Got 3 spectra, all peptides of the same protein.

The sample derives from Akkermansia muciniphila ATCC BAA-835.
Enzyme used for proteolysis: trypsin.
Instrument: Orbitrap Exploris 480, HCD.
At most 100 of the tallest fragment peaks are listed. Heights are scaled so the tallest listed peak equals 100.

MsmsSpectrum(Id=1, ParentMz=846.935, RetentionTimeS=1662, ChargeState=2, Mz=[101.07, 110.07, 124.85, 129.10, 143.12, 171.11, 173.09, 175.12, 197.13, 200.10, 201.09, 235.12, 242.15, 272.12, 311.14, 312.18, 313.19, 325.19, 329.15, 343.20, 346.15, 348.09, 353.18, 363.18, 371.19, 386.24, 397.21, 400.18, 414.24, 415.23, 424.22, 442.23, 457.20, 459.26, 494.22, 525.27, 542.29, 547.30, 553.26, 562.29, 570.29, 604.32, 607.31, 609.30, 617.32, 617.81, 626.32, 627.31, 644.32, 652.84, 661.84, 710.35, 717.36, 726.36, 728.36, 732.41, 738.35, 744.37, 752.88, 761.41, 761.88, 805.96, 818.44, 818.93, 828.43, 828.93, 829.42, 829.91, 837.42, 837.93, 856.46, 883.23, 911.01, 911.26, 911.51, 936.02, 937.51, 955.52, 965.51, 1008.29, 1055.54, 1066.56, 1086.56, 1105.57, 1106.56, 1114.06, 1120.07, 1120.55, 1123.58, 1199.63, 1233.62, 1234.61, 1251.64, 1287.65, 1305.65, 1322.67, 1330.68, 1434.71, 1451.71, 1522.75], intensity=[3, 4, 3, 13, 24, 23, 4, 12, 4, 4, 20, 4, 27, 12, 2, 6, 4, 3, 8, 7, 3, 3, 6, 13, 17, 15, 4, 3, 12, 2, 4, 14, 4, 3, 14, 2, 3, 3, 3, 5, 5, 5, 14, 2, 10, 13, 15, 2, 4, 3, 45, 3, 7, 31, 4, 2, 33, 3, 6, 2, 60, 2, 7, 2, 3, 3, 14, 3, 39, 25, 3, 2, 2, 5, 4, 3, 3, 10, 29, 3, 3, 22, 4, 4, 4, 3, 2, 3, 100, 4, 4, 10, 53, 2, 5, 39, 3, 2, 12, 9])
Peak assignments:
101.07 → imm. Q
143.12 → a2
171.11 → b2
173.09 → int AE-CO
175.12 → y1
200.10 → int AQ
201.09 → int AE
242.15 → b3
272.12 → int AEA
311.14 → int EAQ-H2O
329.15 → int EAQ
343.20 → a4
346.15 → y3-NH3
353.18 → b4-H2O
363.18 → y3
371.19 → b4
386.24 → int GTKV
400.18 → int AEAQ
414.24 → a5
415.23 → int QGTK
424.22 → b5-H2O
442.23 → b5
494.22 → y4
525.27 → y9-NH3²⁺
542.29 → a6
553.26 → b6-NH3
562.29 → y10²⁺
570.29 → b6
607.31 → y5
609.30 → b7-H2O
617.32 → y11-H2O²⁺
617.81 → y11-NH3²⁺
626.32 → y11²⁺
627.31 → b7
652.84 → y12-H2O²⁺
661.84 → y12²⁺
710.35 → b8-H2O
717.36 → y13-H2O²⁺
726.36 → y13²⁺
728.36 → b8
738.35 → y6
752.88 → y14-H2O²⁺
761.88 → y14²⁺
837.42 → y7
837.93 → p-H2O²⁺
856.46 → b9
937.51 → b10-H2O
955.52 → b10
965.51 → y8
1066.56 → y9
1086.56 → b11
1105.57 → y10-H2O
1106.56 → y10-NH3
1123.58 → y10
1199.63 → b12
1233.62 → y11-H2O
1234.61 → y11-NH3
1251.64 → y11
1305.65 → y12-NH3
1322.67 → y12
1330.68 → b13
1451.71 → y13
1522.75 → y14
First choice: GIAEAQGTKVMLMGMR 0.99

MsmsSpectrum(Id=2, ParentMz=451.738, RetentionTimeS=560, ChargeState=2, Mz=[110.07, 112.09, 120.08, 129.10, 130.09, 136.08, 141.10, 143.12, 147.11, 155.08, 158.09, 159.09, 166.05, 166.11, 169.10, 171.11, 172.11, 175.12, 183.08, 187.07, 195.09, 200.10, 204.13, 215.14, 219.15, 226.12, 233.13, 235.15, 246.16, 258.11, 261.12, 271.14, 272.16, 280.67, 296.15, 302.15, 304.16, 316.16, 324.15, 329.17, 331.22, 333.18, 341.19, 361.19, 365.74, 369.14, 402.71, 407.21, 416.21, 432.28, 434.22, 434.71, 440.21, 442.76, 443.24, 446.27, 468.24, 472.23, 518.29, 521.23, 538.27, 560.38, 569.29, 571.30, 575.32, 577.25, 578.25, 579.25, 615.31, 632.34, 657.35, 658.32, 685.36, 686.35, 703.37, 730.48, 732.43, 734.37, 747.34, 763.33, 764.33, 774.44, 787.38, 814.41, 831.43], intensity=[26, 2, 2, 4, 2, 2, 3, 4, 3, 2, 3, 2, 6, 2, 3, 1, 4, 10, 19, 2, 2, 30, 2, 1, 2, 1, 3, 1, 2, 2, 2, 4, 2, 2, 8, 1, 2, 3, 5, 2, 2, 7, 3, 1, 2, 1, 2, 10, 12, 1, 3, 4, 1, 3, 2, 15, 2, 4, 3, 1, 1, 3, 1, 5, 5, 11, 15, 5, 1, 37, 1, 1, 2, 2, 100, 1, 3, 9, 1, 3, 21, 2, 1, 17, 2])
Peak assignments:
112.09 → imm. R-NH3
158.09 → y1-NH3
172.11 → a2
175.12 → y1
183.08 → b2-NH3
187.07 → int GE
200.10 → b2
246.16 → y2
258.11 → int AGE
271.14 → b3
316.16 → y3-NH3
333.18 → y3
407.21 → y8-H2O²⁺
446.27 → y4
575.32 → y5
615.31 → y6-NH3
632.34 → y6
685.36 → y7-H2O
686.35 → y7-NH3
703.37 → y7
814.41 → y8-NH3
831.43 → y8
First choice: AQAGELSAR 0.99
Probable co-eluting peptide: APYVMHGK [z=2] - y1 147.11, b2 169.10, y2 204.13, y3 341.19, y4 472.23, y5 571.30, y6 734.37

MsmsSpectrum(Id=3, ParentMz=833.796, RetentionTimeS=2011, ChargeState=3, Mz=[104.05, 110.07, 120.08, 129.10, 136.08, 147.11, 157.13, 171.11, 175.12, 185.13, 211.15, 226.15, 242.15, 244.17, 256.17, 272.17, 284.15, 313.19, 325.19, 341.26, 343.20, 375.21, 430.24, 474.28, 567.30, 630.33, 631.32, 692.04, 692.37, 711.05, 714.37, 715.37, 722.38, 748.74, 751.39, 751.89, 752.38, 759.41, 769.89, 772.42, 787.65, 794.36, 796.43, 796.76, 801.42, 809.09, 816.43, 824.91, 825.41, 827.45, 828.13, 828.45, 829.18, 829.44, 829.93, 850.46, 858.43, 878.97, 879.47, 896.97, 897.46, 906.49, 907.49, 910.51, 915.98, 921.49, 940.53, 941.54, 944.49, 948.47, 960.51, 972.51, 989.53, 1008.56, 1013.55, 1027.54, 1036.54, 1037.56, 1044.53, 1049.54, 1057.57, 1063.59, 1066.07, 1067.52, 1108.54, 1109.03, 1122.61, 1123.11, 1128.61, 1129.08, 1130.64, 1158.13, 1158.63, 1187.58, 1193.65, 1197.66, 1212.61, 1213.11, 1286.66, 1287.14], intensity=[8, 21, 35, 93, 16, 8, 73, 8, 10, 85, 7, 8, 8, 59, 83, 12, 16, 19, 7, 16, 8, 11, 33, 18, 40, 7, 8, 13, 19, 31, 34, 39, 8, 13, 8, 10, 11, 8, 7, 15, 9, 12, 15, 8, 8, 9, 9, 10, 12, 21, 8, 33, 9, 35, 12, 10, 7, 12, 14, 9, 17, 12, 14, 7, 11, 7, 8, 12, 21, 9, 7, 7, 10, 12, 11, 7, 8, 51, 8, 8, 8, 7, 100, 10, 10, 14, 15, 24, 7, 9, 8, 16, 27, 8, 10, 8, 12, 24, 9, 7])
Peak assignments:
104.05 → imm. M
129.10 → y1-H2O
136.08 → imm. Y
147.11 → y1
157.13 → a2
185.13 → b2
226.15 → y2-H2O
242.15 → int AIG
244.17 → y2
256.17 → b3
313.19 → int AAIG
325.19 → int IGPG
375.21 → y3
474.28 → y4
748.74 → y21³⁺
759.41 → y7
772.42 → y22³⁺
828.13 → p-NH3³⁺
906.49 → b18²⁺
960.51 → y17²⁺
1013.55 → b20²⁺
1037.56 → y19²⁺
1057.57 → y20-NH3²⁺
1066.07 → y20²⁺
1122.61 → y21²⁺
1123.11 → y21²⁺+i
1128.61 → b22²⁺
1158.13 → y22²⁺
1158.63 → y22²⁺+i
1193.65 → y23²⁺
First choice: IAAIGPGTEAKLREYGLAVDVMPK 0.99

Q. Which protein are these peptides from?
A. uroporphyrinogen-III C-methyltransferase (Amuc_0896, B2UQJ4).

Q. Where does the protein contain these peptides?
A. GIAEAQGTKVMLMGMR (161-176), AQAGELSAR (264-272), IAAIGPGTEAKLREYGLAVDVMPK (340-363).

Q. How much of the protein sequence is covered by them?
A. 49 of 506 residues, which is 10%.